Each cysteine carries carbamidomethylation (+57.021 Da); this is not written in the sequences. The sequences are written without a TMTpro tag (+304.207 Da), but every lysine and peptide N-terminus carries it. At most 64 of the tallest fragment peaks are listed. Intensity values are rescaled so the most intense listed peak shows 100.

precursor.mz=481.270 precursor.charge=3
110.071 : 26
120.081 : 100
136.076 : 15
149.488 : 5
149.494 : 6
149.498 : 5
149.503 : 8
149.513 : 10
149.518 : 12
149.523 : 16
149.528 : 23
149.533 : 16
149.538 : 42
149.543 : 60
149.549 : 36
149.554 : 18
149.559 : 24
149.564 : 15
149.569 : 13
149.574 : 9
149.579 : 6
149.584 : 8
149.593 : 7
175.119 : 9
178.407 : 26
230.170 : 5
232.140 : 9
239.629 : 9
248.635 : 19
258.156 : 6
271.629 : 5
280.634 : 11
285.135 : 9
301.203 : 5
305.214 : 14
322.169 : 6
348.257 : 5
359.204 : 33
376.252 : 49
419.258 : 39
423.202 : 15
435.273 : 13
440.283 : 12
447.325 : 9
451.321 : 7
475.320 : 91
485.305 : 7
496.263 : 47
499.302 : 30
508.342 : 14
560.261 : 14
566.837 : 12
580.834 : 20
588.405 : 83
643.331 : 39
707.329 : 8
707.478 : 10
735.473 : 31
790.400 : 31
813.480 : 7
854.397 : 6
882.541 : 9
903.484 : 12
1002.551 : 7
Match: AVLFFHTM[+15.9949]R [near certain]
Elemental formula: C61[13C]7H105N15[15N]2O15S
Calculated mass: 1440.7872 Da
Matched intensity: 54%
Protein: Transketolase (TKT, P29401)
Residues: 49-57
Organism: Homo sapiens
Fragment assignments: 110.071 immonium H; 120.081 immonium F; 175.119 y1; 248.635 y4-64(2+); 258.156 y2-64; 271.629 y4-18(2+); 280.634 y4(2+); 305.214 tag ion; 348.257 a1; 359.204 y3-64; 376.252 b1; 423.202 y3; 447.325 a2; 475.320 b2; 496.263 y4-64; 560.261 y4; 588.405 b3; 643.331 y5-64; 707.329 y5; 707.478 a4; 735.473 b4; 790.400 y6-64; 854.397 y6; 882.541 b5; 903.484 y7-64; 1002.551 y8-64

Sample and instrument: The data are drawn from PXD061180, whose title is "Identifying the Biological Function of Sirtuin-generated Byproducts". The material is from Homo sapiens. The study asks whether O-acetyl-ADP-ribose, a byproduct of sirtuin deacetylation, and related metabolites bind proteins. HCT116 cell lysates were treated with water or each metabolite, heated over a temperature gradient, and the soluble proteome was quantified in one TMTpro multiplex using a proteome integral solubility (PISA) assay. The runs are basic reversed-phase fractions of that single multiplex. The sample: strain: HCT116; material: cell lysate; extract: soluble fraction after 48-58 °C heat gradient; multiplexed treatments: water control, O-acetyl-ADP-ribose, ADP-ribose, nicotinamide, NAD, AMP (1 mM each). Protein digestion was performed with trypsin. The instrument was Orbitrap Fusion Lumos, and the fragmentation method was HCD.